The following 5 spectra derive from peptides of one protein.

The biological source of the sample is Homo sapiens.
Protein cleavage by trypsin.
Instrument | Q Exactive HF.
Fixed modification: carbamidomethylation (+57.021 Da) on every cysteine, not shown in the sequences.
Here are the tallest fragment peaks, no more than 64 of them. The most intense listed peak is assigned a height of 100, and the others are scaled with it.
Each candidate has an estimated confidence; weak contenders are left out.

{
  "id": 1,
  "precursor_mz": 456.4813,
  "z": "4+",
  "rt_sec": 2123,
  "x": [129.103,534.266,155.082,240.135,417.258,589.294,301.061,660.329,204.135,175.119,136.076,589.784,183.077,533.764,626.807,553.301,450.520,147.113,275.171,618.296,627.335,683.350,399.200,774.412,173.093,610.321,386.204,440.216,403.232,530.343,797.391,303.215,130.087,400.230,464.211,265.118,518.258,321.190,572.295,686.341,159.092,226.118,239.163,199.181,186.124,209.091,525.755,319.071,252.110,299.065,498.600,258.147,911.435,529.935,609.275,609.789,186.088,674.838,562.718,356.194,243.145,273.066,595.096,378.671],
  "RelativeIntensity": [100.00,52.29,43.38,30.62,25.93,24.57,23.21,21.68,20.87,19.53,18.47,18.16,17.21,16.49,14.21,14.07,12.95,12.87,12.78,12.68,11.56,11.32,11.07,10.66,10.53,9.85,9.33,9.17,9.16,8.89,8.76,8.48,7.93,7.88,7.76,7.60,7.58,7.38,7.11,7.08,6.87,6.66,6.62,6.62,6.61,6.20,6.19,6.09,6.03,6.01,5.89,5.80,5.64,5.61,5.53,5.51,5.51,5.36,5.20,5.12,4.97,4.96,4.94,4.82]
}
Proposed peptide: EAEKLGQGVNHAADQAGK (very strong)
Annotation: 147.113 (y1) | 204.135 (y2) | 275.171 (y3) | 403.232 (y4) | 518.258 (y5) | 589.294 (y6) | 660.329 (y7) | 797.391 (y8) | 399.200 (y8^2) | 911.435 (y9) | 534.266 (y11^2) | 626.807 (y13^2) | 683.350 (y14^2) | 498.600 (y15^3) | 129.103 (y1-H2O) | 130.087 (y1-NH3) | 186.124 (y2-H2O) | 258.147 (y3-NH3) | 386.204 (y4-NH3) | 525.755 (y11-NH3^2) | 589.784 (y12-NH3^2) | 618.296 (y13-NH3^2) | 674.838 (y14-NH3^2) | 183.077 (b2-H2O) | 440.216 (b4-H2O) | 553.301 (b5-H2O) | 610.321 (b6-H2O) | 173.093 (a2) | 186.088 (int(GQ)) | 252.110 (int(NH)) | 356.194 (int(LGQG))

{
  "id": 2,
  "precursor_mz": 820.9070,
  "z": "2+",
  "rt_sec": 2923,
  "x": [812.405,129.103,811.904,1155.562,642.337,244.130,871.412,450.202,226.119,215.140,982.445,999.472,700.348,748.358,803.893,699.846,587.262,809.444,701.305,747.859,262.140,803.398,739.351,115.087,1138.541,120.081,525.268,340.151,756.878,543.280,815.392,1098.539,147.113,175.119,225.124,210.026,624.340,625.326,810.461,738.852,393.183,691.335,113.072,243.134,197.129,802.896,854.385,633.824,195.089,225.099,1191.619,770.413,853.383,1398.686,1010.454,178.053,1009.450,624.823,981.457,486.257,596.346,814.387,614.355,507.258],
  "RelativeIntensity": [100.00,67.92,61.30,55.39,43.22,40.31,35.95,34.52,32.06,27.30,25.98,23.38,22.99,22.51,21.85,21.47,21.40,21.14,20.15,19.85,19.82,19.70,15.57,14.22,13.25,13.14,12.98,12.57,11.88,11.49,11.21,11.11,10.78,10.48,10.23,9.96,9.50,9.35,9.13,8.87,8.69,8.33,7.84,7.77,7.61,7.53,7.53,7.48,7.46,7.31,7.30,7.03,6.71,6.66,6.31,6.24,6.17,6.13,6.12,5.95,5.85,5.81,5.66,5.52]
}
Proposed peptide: ELDKGVQGLNHGMDK (very strong)
Annotation: 147.113 (y1) | 262.140 (y2) | 393.183 (y3) | 450.202 (y4) | 587.262 (y5) | 701.305 (y6) | 814.387 (y7) | 871.412 (y8) | 999.472 (y9) | 1098.539 (y10) | 1155.562 (y11) | 1398.686 (y13) | 699.846 (y13^2) | 243.134 (b2) | 486.257 (b4) | 543.280 (b5) | 770.413 (b7) | 1191.619 (b11) | 624.823 (b12^2) | 747.859 (b14^2) | 129.103 (y1-H2O) | 244.130 (y2-H2O) | 854.385 (y8-NH3) | 981.457 (y9-H2O) | 982.445 (y9-NH3) | 1138.541 (y11-NH3) | 633.824 (y12-NH3^2) | 691.335 (y13-NH3^2) | 225.124 (b2-H2O) | 340.151 (b3-H2O) | 525.268 (b5-H2O) | 624.340 (b6-H2O) | 625.326 (b6-NH3) | 738.852 (b14-H2O^2) | 739.351 (b14-NH3^2) | 215.140 (a2) | 811.904 (parent-H2O^2) | 812.405 (parent-NH3^2) | 195.089 (int(HG)) | 700.348 (y13^2+i) | 748.358 (b14^2+i)

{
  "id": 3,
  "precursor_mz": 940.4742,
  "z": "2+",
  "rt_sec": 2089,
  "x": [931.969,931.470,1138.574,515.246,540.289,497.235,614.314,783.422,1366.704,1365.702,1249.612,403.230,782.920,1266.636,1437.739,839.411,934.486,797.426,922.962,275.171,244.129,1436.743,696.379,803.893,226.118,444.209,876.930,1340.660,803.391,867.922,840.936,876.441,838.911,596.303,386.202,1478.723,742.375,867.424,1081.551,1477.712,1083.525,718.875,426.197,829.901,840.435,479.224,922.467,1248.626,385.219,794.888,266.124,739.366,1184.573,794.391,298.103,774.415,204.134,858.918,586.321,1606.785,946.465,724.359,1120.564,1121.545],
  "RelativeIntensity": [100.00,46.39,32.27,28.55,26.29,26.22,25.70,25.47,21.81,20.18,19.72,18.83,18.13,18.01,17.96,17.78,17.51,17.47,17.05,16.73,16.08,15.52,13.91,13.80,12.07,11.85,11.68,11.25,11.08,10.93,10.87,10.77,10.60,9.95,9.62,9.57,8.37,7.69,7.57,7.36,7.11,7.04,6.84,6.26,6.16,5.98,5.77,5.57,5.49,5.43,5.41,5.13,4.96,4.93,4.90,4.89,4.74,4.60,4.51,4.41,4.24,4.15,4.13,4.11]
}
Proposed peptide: EADKAVQGFHTGVHQAGK (very strong)
Annotation: 204.134 (y2) | 275.171 (y3) | 403.230 (y4) | 540.289 (y5) | 696.379 (y7) | 797.426 (y8) | 934.486 (y9) | 1081.551 (y10) | 1138.574 (y11) | 1266.636 (y12) | 1365.702 (y13) | 1436.743 (y14) | 718.875 (y14^2) | 782.920 (y15^2) | 840.435 (y16^2) | 444.209 (b4) | 515.246 (b5) | 614.314 (b6) | 742.375 (b7) | 946.465 (b9) | 1083.525 (b10) | 1184.573 (b11) | 1340.660 (b13) | 1477.712 (b14) | 739.366 (b14^2) | 803.391 (b15^2) | 838.911 (b16^2) | 867.424 (b17^2) | 385.219 (y4-H2O) | 386.202 (y4-NH3) | 1120.564 (y11-H2O) | 1121.545 (y11-NH3) | 1248.626 (y12-H2O) | 1249.612 (y12-NH3) | 774.415 (y15-NH3^2) | 298.103 (b3-H2O) | 426.197 (b4-H2O) | 497.235 (b5-H2O) | 596.303 (b6-H2O) | 724.359 (b7-H2O) | 794.391 (b15-H2O^2) | 829.901 (b16-H2O^2) | 586.321 (a6) | 931.470 (parent-H2O^2) | 931.969 (parent-NH3^2) | 244.129 (int(DK)) | 266.124 (int(HQ)) | 783.422 (y15^2+i) | 794.888 (b15-H2O^2+i) | 803.893 (b15^2+i) | 839.411 (b16^2+i) | 840.936 (y16^2+i) | 867.922 (b17^2+i) | 1366.704 (y13+i) | 1437.739 (y14+i) | 1478.723 (b14+i)

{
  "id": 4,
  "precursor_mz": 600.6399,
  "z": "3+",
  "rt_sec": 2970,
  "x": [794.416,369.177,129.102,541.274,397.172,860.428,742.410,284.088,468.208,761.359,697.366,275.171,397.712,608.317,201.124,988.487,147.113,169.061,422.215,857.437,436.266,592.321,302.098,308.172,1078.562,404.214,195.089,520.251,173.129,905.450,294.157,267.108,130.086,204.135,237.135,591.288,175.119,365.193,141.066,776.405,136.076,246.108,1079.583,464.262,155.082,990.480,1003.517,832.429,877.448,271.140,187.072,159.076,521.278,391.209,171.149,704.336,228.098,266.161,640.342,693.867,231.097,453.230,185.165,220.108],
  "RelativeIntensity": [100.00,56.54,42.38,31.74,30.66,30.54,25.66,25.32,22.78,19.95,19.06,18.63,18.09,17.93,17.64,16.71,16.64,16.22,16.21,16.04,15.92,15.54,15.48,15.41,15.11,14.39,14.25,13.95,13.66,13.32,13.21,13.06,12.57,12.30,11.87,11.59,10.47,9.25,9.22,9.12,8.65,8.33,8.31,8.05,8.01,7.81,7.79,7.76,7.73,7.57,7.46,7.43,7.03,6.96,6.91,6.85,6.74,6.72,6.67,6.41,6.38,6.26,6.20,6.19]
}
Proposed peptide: EGDIAVHGVQPGVHEAGK (very strong)
Annotation: 147.113 (y1) | 204.135 (y2) | 275.171 (y3) | 404.214 (y4) | 541.274 (y5) | 271.140 (y5^2) | 640.342 (y6) | 697.366 (y7) | 794.416 (y8) | 397.712 (y8^2) | 1078.562 (y11) | 608.317 (y12^2) | 187.072 (b2) | 302.098 (b3) | 129.102 (y1-H2O) | 130.086 (y1-NH3) | 776.405 (y8-H2O) | 905.450 (y9-NH3) | 453.230 (y9-NH3^2) | 169.061 (b2-H2O) | 284.088 (b3-H2O) | 397.172 (b4-H2O) | 468.208 (b5-H2O) | 704.336 (b7-H2O) | 761.359 (b8-H2O) | 860.428 (b9-H2O) | 988.487 (b10-H2O) | 159.076 (a2) | 155.082 (int(PG)) | 195.089 (int(HG)) | 237.135 (int(VH)) | 267.108 (int(HE)) | 294.157 (int(VHG)) | 308.172 (int(AVH)) | 365.193 (int(AVHG)) | 391.209 (int(PGVH)) | 422.215 (int(HGVQ)) | 520.251 (int(PGVHE)) | 591.288 (int(PGVHEA))

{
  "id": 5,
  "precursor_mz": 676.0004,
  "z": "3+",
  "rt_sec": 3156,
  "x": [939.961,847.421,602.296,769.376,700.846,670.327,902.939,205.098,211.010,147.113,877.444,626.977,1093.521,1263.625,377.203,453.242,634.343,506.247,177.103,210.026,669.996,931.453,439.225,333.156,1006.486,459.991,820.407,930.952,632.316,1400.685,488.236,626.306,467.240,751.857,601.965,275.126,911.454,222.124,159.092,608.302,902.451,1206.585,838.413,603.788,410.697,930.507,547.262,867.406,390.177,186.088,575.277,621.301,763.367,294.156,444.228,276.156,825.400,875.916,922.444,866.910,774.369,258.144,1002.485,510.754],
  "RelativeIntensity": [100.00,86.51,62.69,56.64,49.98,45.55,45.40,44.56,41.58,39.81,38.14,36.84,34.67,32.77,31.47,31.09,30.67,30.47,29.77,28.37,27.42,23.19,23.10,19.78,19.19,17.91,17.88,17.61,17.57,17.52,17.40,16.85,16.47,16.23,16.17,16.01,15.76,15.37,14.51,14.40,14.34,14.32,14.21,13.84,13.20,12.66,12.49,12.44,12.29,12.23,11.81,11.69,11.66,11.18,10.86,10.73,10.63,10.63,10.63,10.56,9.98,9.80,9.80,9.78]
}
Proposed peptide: FGQGVHHGLSEGWKETEK (very strong)
Annotation: 147.113 (y1) | 276.156 (y2) | 377.203 (y3) | 506.247 (y4) | 634.343 (y5) | 877.444 (y7) | 439.225 (y7^2) | 1006.486 (y8) | 1093.521 (y9) | 547.262 (y9^2) | 1263.625 (y11) | 632.316 (y11^2) | 1400.685 (y12) | 700.846 (y12^2) | 769.376 (y13^2) | 847.421 (y15^2) | 911.454 (y16^2) | 939.961 (y17^2) | 626.977 (y17^3) | 205.098 (b2) | 333.156 (b3) | 390.177 (b4) | 626.306 (b6) | 763.367 (b7) | 410.697 (b8^2) | 467.240 (b9^2) | 510.754 (b10^2) | 575.277 (b11^2) | 603.788 (b12^2) | 825.400 (b15^2) | 875.916 (b16^2) | 258.144 (y2-H2O) | 488.236 (y4-H2O) | 838.413 (y15-H2O^2) | 902.451 (y16-H2O^2) | 902.939 (y16-NH3^2) | 930.952 (y17-H2O^2) | 608.302 (b6-H2O) | 1002.485 (b10-H2O) | 866.910 (b16-H2O^2) | 867.406 (b16-NH3^2) | 177.103 (a2) | 669.996 (parent-H2O^3) | 670.327 (parent-NH3^3) | 186.088 (int(GQ)) | 275.126 (int(HH)) | 294.156 (int(GVH)) | 444.228 (int(WKE)) | 159.092 (Imm-W) | 931.453 (y17-H2O^2+i)

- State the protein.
  Suprabasin (SBSN, Q6UWP8).

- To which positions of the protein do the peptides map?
  ELDKGVQGLNHGMDK (82-96), FGQGVHHGLSEGWKETEK (260-277), EGDIAVHGVQPGVHEAGK (436-453), EADKAVQGFHTGVHQAGK (472-489), EAEKLGQGVNHAADQAGK (490-507).

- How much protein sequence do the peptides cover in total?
  That is 87 of 590 residues, so 15%.